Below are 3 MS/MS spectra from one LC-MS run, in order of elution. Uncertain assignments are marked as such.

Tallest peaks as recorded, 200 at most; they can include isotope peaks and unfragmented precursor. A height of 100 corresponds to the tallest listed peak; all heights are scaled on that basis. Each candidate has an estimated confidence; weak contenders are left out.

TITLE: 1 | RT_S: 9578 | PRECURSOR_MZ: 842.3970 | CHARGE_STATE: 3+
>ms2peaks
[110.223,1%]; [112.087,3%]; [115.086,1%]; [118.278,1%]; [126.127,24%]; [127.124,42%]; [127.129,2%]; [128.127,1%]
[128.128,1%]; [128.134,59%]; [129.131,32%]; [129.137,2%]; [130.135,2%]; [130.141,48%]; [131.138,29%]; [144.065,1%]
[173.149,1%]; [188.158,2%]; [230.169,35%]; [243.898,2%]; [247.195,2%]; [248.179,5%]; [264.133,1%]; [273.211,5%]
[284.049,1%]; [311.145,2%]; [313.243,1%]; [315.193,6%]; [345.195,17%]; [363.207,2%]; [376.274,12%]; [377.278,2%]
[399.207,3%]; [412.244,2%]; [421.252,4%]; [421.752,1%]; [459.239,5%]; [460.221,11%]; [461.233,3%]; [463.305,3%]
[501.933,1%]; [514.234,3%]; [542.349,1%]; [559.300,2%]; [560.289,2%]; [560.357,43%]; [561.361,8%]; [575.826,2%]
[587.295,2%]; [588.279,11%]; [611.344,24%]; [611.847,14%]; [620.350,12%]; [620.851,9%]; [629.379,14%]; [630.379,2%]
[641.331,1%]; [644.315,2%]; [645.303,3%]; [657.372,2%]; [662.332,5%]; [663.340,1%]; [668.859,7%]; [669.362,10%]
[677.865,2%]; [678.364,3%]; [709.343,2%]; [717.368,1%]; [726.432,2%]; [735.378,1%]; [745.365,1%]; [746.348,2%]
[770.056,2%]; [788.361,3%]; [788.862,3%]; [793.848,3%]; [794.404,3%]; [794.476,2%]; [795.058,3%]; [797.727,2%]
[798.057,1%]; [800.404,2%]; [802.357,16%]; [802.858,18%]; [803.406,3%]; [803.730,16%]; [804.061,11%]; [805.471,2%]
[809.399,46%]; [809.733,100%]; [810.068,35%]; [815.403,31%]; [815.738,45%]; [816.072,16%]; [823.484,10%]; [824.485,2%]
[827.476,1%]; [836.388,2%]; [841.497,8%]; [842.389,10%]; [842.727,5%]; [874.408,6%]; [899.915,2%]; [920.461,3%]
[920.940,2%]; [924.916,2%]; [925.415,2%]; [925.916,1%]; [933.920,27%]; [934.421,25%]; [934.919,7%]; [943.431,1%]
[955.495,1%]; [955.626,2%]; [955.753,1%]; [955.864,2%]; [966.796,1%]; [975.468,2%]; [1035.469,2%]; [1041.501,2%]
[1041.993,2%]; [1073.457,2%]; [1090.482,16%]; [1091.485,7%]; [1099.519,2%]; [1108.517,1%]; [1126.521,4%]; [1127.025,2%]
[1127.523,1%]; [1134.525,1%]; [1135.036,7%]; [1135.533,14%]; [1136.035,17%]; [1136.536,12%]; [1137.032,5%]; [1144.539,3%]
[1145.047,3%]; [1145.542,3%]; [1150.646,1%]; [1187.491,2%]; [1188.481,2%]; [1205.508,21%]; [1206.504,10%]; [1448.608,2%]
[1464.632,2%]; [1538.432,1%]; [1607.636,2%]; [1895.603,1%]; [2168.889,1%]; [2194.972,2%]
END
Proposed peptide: (+229.16)-DN(+0.98)QGTQT(+79.97)DDAGGGRPPSPSK(+229.16) at M+1
Posterior probability: 60%
Other candidates: (+229.16)-DNQ(+0.98)GTQT(+79.97)DDAGGGRPPSPSK(+229.16) at M+1, probability 10%; (+229.16)-DNQGTQ(+0.98)T(+79.97)DDAGGGRPPSPSK(+229.16) at M+1, probability 10%; (+229.16)-DNQGTQTDDAGGGRPPS(+79.97)PSK(+229.16) at M+2, probability 5%
Fragment matches under the best match: 112.087 [immonium R-NH3] | 126.127 [reporter ion] | 127.124 [reporter ion] | 127.129 [reporter ion] | 128.127 [reporter ion] | 128.128 [reporter ion] | 128.134 [reporter ion] | 129.131 [reporter ion] | 129.137 [reporter ion] | 130.135 [reporter ion] | 130.141 [reporter ion] | 131.138 [reporter ion] | 230.169 [intact tag] | 315.193 [y4-H2O++] | 345.195 [b1] | 376.274 [y1] | 377.278 [y1 13C] | 412.244 [y6-H2O++] | 421.252 [y6++] | 421.752 [y6++ 13C] | 460.221 [b2] | 463.305 [y2] | 542.349 [y3-H2O] | 560.289 [a3] | 560.357 [y3] | 561.361 [y3 13C] | 575.826 [y10-H2O++] | 588.279 [b3] | 611.344 [y11-H2O++] | 611.847 [y11-H2O++ 13C] | 620.350 [y11++] | 620.851 [y11++ 13C] | 629.379 [y4-H2O] | 630.379 [y4-H2O 13C] | 645.303 [b4] | 668.859 [y12-H2O++] | 669.362 [y12-H2O++ 13C] | 677.865 [y12++] | 678.364 [y12++ 13C] | 726.432 [y5-H2O] | 735.378 [y13++] | 746.348 [b5] | 809.399 [parent-H3PO4+++] | 809.733 [parent-H3PO4+++ 13C] | 810.068 [parent-H3PO4+++ 13C2] | 823.484 [y6-H2O] | 824.485 [y6-H2O 13C] | 836.388 [parent-NH3+++] | 874.408 [b6] | 933.920 [b17-H3PO4++] | 934.421 [b17-H3PO4++ 13C] | 934.919 [b17-H3PO4++ 13C2] | 1041.501 [y19-H3PO4++] | 1090.482 [y19++] | 1150.646 [y10-H2O] | 1187.491 [b9-H3PO4]

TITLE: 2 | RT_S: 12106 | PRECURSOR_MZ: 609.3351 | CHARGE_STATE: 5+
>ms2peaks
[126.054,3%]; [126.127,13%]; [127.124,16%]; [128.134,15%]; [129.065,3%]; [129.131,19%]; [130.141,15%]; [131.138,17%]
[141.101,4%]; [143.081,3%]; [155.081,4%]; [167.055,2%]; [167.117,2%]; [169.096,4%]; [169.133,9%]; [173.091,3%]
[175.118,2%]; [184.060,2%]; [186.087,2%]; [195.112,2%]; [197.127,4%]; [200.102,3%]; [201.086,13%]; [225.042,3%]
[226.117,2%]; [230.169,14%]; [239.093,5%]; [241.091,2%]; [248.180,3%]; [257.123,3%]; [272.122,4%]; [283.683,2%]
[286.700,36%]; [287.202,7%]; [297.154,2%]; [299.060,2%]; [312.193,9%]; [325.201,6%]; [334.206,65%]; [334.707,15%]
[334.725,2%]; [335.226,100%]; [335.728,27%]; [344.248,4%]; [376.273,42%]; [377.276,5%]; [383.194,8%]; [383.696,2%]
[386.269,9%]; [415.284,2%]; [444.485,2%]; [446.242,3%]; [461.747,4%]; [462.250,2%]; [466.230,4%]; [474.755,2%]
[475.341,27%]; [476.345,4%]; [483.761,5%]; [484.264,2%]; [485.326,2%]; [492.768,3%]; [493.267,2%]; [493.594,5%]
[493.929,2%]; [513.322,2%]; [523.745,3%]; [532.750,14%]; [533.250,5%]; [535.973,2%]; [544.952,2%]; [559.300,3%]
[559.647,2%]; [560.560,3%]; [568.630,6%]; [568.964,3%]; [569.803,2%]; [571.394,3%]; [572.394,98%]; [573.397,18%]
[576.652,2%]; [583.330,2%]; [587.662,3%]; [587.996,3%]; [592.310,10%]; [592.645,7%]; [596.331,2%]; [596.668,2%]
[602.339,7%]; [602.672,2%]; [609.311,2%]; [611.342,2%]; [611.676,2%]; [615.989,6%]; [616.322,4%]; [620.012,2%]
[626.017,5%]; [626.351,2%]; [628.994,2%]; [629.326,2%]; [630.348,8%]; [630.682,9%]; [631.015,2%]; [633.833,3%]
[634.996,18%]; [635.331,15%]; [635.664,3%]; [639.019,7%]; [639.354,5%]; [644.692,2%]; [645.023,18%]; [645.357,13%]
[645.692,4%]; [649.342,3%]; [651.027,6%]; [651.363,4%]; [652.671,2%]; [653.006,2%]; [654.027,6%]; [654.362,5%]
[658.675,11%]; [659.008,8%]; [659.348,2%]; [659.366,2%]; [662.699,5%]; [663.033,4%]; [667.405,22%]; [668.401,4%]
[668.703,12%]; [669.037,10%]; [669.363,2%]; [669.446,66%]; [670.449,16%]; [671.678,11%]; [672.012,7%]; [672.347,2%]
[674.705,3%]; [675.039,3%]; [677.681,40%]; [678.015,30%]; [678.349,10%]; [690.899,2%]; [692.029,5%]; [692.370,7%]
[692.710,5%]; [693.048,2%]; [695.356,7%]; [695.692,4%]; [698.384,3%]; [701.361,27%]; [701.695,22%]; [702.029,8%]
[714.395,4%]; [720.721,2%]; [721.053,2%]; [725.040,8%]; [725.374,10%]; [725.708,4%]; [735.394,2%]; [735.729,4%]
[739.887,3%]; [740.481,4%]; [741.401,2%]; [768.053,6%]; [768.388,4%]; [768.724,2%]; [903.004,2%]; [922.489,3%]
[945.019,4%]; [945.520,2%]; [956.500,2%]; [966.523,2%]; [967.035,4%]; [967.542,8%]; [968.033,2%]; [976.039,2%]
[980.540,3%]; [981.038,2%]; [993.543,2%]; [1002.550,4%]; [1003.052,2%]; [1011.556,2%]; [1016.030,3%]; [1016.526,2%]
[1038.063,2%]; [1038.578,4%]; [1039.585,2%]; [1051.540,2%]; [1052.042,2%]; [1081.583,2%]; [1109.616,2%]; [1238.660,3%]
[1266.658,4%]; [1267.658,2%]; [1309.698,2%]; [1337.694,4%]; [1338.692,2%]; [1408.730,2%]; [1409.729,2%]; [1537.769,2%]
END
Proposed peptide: (+229.16)-RPT(+79.97)TPSN(+0.98)GK(+229.16)PGAAAGAGAAEAPPVK(+229.16) at M+1
Posterior probability: 90%
Fragment matches: 126.127 [reporter ion] | 127.124 [reporter ion] | 128.134 [reporter ion] | 129.065 [int. GA] | 129.131 [reporter ion] | 130.141 [reporter ion] | 131.138 [reporter ion] | 141.101 [int. AP-CO] | 143.081 [int. AA] | 155.081 [int. PG] | 167.117 [int. PP-CO] | 169.096 [int. AP] | 169.133 [int. PV-CO] | 173.091 [int. AE-CO] | 186.087 [int. GAG] | 195.112 [int. PP] | 197.127 [int. PV] | 200.102 [int. GAA] | 201.086 [int. AE] | 226.117 [int. PGA] | 230.169 [intact tag] | 257.123 [int. AGAG] | 272.122 [int. AAE] | 283.683 [b3-H3PO4++] | 286.700 [y3++] | 287.202 [y3++ 13C] | 297.154 [int. PGAA] | 334.206 [b4-H3PO4++] | 334.707 [b4-H3PO4++ 13C] | 335.226 [y4++] | 335.728 [y4++ 13C] | 376.273 [y1] | 377.276 [y1 13C] | 383.194 [b4++] | 383.696 [b4++ 13C] | 386.269 [b1] | 415.284 [int. GK(+229.16)] | 466.230 [b6-H2O++] | 475.341 [y2] | 476.345 [y2 13C] | 483.761 [b7-H3PO4++] | 484.264 [b7-H3PO4++ 13C] | 493.594 [b9+++] | 493.929 [b9+++ 13C] | 523.745 [b7-H2O++] | 532.750 [b7++] | 533.250 [b7++ 13C] | 544.952 [b11+++] | 568.630 [b12+++] | 568.964 [b12+++ 13C] | 572.394 [y3] | 573.397 [y3 13C] | 592.310 [b13+++] | 592.645 [b13+++ 13C] | 615.989 [b14+++] | 616.322 [b14+++ 13C] | 634.996 [b15+++] | 635.331 [b15+++ 13C] | 635.664 [b15+++ 13C2] | 658.675 [b16+++] | 659.008 [b16+++ 13C] | 659.348 [b16+++ 13C2] | 667.405 [b4-H3PO4] | 669.446 [y4] | 670.449 [y4 13C] | 677.681 [b17+++] | 678.015 [b17+++ 13C] | 678.349 [b17+++ 13C2] | 690.899 [b9-H3PO4++] | 701.361 [b18+++] | 701.695 [b18+++ 13C] | 702.029 [b18+++ 13C2] | 714.395 [int. PSN(+0.98)GK(+229.16)] | 725.040 [b19+++] | 725.374 [b19+++ 13C] | 725.708 [b19+++ 13C2] | 739.887 [b9++] | 740.481 [y5] | 768.053 [b20+++] | 768.388 [b20+++ 13C] | 768.724 [b20+++ 13C2] | 903.004 [b15-H3PO4++] | 966.523 [b7-H3PO4] | 967.035 [b17-H3PO4++] | 967.542 [b17-H3PO4++ 13C] | 1002.550 [b18-H3PO4++] | 1003.052 [b18-H3PO4++ 13C] | 1038.063 [b19-H3PO4++] | 1038.578 [y19-NH3++] | 1051.540 [b18++] | 1052.042 [b18++ 13C]

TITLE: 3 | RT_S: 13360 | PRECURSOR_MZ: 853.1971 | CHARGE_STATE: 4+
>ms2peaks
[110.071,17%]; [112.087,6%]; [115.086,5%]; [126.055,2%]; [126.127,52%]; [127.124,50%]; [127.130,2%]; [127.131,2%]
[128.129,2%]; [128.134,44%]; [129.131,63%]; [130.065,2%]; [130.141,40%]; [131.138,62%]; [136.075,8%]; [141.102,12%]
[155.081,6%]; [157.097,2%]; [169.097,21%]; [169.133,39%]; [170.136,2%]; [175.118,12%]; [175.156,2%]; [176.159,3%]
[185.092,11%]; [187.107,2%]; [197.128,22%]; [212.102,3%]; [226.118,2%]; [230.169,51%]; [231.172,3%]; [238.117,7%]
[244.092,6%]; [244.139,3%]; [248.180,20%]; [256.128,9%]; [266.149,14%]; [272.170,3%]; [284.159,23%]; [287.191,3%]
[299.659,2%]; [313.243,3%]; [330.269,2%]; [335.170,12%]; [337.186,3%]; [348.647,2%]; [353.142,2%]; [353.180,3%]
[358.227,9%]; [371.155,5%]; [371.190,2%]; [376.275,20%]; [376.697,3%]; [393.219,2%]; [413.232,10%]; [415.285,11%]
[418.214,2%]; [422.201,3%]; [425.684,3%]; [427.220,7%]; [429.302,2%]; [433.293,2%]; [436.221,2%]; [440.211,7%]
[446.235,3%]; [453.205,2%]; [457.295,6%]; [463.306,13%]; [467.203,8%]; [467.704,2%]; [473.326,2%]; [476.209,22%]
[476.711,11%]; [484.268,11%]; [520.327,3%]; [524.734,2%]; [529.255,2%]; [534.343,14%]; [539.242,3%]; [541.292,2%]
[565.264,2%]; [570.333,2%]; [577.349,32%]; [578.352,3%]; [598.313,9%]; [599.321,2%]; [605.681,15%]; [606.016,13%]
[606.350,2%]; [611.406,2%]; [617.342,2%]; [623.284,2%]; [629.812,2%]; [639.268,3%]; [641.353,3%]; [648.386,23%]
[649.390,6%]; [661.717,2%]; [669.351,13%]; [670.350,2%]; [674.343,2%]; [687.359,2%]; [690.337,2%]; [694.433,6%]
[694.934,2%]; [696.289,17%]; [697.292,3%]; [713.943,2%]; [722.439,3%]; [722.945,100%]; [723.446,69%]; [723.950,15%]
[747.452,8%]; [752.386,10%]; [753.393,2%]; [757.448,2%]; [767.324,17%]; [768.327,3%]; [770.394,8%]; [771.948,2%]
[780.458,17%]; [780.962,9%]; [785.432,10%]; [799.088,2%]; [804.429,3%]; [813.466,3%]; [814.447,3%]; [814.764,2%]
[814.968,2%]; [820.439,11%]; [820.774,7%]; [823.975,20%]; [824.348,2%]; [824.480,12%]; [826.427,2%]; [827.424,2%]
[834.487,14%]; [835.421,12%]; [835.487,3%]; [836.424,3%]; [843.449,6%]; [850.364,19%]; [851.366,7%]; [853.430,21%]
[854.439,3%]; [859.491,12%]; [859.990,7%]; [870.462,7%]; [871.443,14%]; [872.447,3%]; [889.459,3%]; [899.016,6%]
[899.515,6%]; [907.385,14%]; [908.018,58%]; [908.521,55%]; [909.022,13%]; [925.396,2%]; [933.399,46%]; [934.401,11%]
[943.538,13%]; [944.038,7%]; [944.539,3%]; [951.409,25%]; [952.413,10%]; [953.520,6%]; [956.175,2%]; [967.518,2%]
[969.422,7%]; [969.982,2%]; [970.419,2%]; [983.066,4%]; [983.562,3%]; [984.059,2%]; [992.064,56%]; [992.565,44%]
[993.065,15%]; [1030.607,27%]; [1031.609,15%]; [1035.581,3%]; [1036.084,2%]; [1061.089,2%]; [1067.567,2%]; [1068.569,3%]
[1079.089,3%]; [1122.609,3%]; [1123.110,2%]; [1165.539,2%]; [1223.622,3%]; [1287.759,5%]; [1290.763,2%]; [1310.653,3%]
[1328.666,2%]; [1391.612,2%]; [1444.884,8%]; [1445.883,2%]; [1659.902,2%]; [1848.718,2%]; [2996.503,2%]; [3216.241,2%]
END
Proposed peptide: (+229.16)-GGS(+79.97)AGGATTPVSSSPAPASN(+0.98)GK(+229.16)PVSVAGGSK(+229.16) at M+1
Posterior probability: 90%
Fragment matches: 126.127 [reporter ion] | 127.124 [reporter ion] | 127.130 [reporter ion] | 127.131 [reporter ion] | 128.129 [reporter ion] | 128.134 [reporter ion] | 129.131 [reporter ion] | 130.141 [reporter ion] | 131.138 [reporter ion] | 141.102 [int. PA-CO] | 157.097 [int. SP-CO] | 169.097 [int. PA] | 169.133 [int. PV-CO] | 170.136 [int. PV-CO 13C] | 185.092 [int. SP] | 187.107 [int. VS] | 197.128 [int. PV] | 230.169 [intact tag] | 231.172 [intact tag 13C] | 238.117 [int. SPA-H2O] | 256.128 [int. SPA] | 266.149 [int. PAP] | 284.159 [int. PVS] | 287.191 [b1] | 337.186 [int. PAPA] | 353.180 [int. SPAP] | 371.155 [int. PASN(+0.98)] | 371.190 [int. ATTP] | 376.275 [y1] | 413.232 [b3-H3PO4] | 415.285 [int. GK(+229.16)] | 463.306 [y2] | 484.268 [b4-H3PO4] | 520.327 [y3] | 539.242 [int. PAPASN(+0.98)] | 541.292 [b5-H3PO4] | 577.349 [y4] | 578.352 [y4 13C] | 598.313 [b6-H3PO4] | 599.321 [b6-H3PO4 13C] | 605.681 [y15+++] | 606.016 [y15+++ 13C] | 606.350 [y15+++ 13C2] | 611.406 [int. GK(+229.16)PV] | 617.342 [int. SN(+0.98)GK(+229.16)] | 639.268 [b5] | 648.386 [y5] | 649.390 [y5 13C] | 661.717 [y17+++] | 669.351 [b7-H3PO4] | 670.350 [b7-H3PO4 13C] | 694.433 [y10++] | 694.934 [y10++ 13C] | 696.289 [b6] | 697.292 [b6 13C] | 713.943 [y11-H2O++] | 722.945 [y11++] | 723.446 [y11++ 13C] | 723.950 [y11++ 13C2] | 747.452 [y6] | 767.324 [b7] | 768.327 [b7 13C] | 770.394 [b8-H3PO4] | 771.948 [y12-NH3++] | 780.458 [y12++] | 780.962 [y12++ 13C] | 785.432 [int. PASN(+0.98)GK(+229.16)] | 814.968 [y13-H2O++] | 823.975 [y13++] | 824.480 [y13++ 13C] | 834.487 [y7] | 835.487 [y7 13C] | 850.364 [b8-H2O] | 851.366 [b8-H2O 13C] | 859.491 [y14++] | 859.990 [y14++ 13C] | 871.443 [b9-H3PO4] | 872.447 [b9-H3PO4 13C] | 899.016 [y15-H2O++] | 899.515 [y15-H2O++ 13C] | 908.018 [y15++] | 908.521 [y15++ 13C] | 909.022 [y15++ 13C2] | 943.538 [y16++] | 944.038 [y16++ 13C] | 944.539 [y16++ 13C2] | 951.409 [b9-H2O] | 952.413 [b9-H2O 13C] | 969.422 [b9] | 970.419 [b9 13C] | 983.066 [y17-H2O++] | 983.562 [y17-H2O++ 13C] | 984.059 [y17-H2O++ 13C2] | 992.064 [y17++] | 992.565 [y17++ 13C] | 993.065 [y17++ 13C2] | 1030.607 [y9] | 1031.609 [y9 13C] | 1035.581 [y18++] | 1036.084 [y18++ 13C] | 1067.567 [b11-H3PO4] | 1068.569 [b11-H3PO4 13C] | 1079.089 [y19++] | 1122.609 [y20++] | 1123.110 [y20++ 13C] | 1165.539 [b11] | 1328.666 [b14-H3PO4] | 1444.884 [y11] | 1445.883 [y11 13C]

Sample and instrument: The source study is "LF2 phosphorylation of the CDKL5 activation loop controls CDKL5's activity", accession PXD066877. The sample was sourced from Chlamydomonas reinhardtii. The proteins had been digested by trypsin. Fragmentation type: HCD.